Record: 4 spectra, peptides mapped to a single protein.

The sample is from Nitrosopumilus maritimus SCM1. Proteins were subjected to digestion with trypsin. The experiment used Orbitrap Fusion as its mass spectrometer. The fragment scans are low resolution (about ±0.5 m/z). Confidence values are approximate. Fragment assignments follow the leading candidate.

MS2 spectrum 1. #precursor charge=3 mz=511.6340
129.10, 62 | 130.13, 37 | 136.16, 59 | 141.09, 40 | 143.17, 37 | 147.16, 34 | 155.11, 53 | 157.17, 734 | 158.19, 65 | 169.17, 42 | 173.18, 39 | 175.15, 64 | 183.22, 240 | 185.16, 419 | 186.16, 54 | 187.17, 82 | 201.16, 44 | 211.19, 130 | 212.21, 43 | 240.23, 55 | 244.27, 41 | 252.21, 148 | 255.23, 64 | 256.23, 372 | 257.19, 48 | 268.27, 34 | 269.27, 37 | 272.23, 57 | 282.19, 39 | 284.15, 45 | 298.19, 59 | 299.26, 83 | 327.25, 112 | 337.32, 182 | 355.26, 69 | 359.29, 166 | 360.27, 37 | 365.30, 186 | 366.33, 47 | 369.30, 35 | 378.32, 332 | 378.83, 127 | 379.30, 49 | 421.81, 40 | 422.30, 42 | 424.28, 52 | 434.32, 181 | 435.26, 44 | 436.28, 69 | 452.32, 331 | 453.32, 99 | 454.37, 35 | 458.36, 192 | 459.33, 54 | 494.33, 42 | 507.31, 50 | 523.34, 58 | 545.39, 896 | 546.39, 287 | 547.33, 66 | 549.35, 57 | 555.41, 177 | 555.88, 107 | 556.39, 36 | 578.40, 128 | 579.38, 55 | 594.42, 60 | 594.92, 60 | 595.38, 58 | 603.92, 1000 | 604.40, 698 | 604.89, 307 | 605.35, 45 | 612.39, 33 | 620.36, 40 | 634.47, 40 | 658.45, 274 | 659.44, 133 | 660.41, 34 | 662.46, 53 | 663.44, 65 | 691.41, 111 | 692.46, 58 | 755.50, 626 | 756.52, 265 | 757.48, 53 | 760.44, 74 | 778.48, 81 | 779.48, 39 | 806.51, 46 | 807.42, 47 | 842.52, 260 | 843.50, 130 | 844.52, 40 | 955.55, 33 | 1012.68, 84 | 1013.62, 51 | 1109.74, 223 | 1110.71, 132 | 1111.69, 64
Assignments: 175.15 y1 +R; 272.23 y2 +P; 359.29 y3 +S; 458.36 y4 +V; 545.39 y5 +S; 658.45 y6 +I; 755.50 y7 +P; 378.32 y7++; 842.52 y8 +S; 421.81 y8++; 955.55 y9 +I; 1012.68 y10 +G; 1109.74 y11 +P; 555.41 y11++; 603.92 y12++ +P; 185.16 b2 +AI; 256.23 b3 +A; 327.25 b4 +A; 424.28 b5 +P; 578.40 b7 +PG; 691.41 b8 +I; 778.48 b9 +S; 255.23 y2-NH3; 337.32 b8-H2O++; 299.26 a4; 157.17 a2 or y1-H2O; 360.27 y3 isotope; 459.33 y4 isotope; 546.39 y5 isotope; 579.38 b7 isotope; 659.44 y6 isotope; 692.46 b8 isotope; 756.52 y7 isotope; 779.48 b9 isotope; 843.50 y8 isotope; 1013.62 y10 isotope; 1110.71 y11 isotope
Leading candidate: AIAAPPGISPISVSPR (almost certain, 99%)

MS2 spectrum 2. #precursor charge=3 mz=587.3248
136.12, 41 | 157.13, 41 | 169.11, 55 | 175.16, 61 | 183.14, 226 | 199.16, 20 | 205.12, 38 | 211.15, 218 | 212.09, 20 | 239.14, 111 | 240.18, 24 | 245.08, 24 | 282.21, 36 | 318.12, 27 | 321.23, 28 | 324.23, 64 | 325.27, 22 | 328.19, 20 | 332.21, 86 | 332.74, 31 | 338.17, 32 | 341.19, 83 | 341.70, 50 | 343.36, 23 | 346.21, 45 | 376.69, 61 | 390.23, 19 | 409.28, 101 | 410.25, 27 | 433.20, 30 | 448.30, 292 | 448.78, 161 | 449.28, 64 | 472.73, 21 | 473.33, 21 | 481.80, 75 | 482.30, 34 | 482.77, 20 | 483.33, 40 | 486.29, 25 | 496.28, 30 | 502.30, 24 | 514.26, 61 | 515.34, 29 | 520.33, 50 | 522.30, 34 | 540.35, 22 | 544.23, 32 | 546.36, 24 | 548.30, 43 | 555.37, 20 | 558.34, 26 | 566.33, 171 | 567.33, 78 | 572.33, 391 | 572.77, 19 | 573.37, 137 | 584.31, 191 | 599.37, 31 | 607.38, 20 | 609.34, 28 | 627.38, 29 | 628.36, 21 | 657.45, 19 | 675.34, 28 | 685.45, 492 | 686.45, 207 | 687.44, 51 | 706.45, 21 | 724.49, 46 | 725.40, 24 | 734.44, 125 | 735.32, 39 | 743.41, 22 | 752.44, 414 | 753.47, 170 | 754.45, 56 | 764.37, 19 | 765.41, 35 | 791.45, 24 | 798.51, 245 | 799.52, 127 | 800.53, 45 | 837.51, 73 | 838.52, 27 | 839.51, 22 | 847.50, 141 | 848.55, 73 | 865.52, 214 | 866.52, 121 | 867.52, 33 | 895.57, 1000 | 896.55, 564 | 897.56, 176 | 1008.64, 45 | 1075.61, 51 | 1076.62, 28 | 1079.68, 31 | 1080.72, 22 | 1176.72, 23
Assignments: 175.16 y1 +R; 338.17 y2 +Y; 409.28 y3 +A; 572.33 y4 +Y; 685.45 y5 +L; 798.51 y6 +L; 895.57 y7 +P; 448.30 y7++; 1008.64 y8 +L; 1079.68 y9 +A; 540.35 y9++; 1176.72 y10 +P; 239.14 b2 +HT; 483.33 b4 +PF; 584.31 b5 +T; 341.19 b6++ +P; 752.44 b7 +A; 865.52 b8 +L; 481.80 b9++ +P; 1075.61 b10 +L; 157.13 y1-H2O; 321.23 y2-NH3; 566.33 b5-H2O; 332.21 b6-H2O++; 734.44 b7-H2O; 847.50 b8-H2O; 211.15 a2; 136.12 imm(Y); 410.25 y3 isotope; 567.33 b5-H2O isotope; 686.45 y5 isotope; 735.32 b7-H2O isotope; 753.47 b7 isotope; 799.52 y6 isotope; 848.55 b8-H2O isotope; 866.52 b8 isotope; 896.55 y7 isotope; 1076.62 b10 isotope; 1080.72 y9 isotope
Leading candidate: HTPFTPALPLLYAYR (almost certain, 99%)

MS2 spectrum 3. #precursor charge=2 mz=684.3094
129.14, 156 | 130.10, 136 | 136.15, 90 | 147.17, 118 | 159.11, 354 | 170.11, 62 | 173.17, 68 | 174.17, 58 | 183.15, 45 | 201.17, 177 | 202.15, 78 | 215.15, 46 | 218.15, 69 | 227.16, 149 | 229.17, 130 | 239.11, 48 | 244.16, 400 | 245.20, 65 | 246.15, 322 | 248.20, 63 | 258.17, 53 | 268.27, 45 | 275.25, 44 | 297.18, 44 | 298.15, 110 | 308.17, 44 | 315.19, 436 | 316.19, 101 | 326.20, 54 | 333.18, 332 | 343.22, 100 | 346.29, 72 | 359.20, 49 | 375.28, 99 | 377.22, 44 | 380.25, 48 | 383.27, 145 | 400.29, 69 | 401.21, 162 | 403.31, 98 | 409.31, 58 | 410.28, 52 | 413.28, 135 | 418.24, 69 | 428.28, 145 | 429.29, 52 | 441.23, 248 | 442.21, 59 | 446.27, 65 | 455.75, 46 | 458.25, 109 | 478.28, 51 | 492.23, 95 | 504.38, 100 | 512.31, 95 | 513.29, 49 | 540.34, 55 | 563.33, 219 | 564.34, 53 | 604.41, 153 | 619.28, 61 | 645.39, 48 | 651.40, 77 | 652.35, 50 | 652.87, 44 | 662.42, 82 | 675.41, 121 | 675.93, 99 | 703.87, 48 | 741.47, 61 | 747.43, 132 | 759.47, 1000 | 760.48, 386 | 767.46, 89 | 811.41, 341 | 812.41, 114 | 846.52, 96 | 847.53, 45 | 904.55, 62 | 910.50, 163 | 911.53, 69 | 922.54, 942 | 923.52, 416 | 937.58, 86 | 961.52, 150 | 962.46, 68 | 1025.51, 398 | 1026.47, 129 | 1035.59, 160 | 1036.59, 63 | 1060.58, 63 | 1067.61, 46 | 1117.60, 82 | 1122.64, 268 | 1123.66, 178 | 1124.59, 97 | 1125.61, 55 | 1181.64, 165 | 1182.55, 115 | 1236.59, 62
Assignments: 147.17 y1 +K; 275.25 y2 +Q; 346.29 y3 +A; 403.31 y4 +G; 504.38 y5 +T; 651.40 y6 +M[+15.9949]; 811.41 y7 +C[+57.0215]; 910.50 y8 +V; 455.75 y8++; 1025.51 y9 +D; 1124.59 y10 +V; 1181.64 y11 +G; 244.16 b2 +WG; 343.22 b3 +V; 458.25 b4 +D; 129.14 y1-H2O; 258.17 y2-NH3; 227.16 b2-NH3; 315.19 a3; 675.41 p-H2O++; 812.41 y7 isotope; 911.53 y8 isotope; 1026.47 y9 isotope; 1125.61 y10 isotope; 1182.55 y11 isotope
Leading candidate: WGVDVC[+57.0215]M[+15.9949]TGAQK (almost certain, 99%)

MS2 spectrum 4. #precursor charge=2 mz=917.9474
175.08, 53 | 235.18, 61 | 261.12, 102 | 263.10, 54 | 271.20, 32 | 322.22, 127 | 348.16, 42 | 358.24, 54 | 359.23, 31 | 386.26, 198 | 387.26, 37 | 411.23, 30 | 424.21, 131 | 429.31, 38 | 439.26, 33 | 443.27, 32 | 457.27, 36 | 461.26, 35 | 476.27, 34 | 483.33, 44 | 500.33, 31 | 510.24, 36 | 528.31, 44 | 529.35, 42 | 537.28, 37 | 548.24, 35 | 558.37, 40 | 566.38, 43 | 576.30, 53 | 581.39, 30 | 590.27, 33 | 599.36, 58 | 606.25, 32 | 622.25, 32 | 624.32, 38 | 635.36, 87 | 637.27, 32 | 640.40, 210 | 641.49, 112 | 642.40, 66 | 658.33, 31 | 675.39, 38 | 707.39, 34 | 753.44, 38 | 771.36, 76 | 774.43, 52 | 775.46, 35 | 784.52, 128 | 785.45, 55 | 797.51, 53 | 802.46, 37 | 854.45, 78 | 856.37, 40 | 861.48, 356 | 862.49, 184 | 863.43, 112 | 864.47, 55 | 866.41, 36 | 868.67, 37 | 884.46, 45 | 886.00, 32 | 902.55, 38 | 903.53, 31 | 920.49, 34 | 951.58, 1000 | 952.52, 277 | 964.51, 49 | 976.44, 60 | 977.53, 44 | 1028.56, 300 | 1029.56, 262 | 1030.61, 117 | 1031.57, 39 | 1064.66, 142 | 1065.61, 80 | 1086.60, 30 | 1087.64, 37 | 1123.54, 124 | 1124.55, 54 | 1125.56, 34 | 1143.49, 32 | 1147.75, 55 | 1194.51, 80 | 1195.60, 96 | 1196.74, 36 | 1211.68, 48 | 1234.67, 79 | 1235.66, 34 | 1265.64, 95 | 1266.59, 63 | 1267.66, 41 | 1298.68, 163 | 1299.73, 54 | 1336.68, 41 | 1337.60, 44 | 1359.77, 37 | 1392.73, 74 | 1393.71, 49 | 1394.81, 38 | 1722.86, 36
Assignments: 175.08 y1 +R; 386.26 y3 +PN; 599.36 y5 +NV; 797.51 y7 +PT; 854.45 y8 +G; 951.58 y9 +P; 476.27 y9++; 1064.66 y10 +L; 1211.68 y11 +M[+15.9949]; 1298.68 y12 +S; 261.12 b2 +ME; 424.21 b3 +Y; 537.28 b4 +L; 624.32 b5 +S; 771.36 b6 +M[+15.9949]; 884.46 b7 +L; 271.20 y2-H2O; 581.39 y5-H2O; 606.25 b5-H2O; 753.44 b6-H2O; 866.41 b7-H2O; 856.37 a7; 387.26 y3 isotope; 952.52 y9 isotope; 1065.61 y10 isotope; 1299.73 y12 isotope
Leading candidate: MEYLSM[+15.9949]LPGPTNVPNR (almost certain, 98%)

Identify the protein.
Serine--pyruvate transaminase (Nmar_1731, A9A2V0).

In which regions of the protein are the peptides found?
MEYLSMLPGPTNVPNR (1-16), WGVDVCMTGAQK (179-190), AIAAPPGISPISVSPR (191-206), HTPFTPALPLLYAYR (235-249).

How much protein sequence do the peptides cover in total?
Covered residues: 59/381 (15%).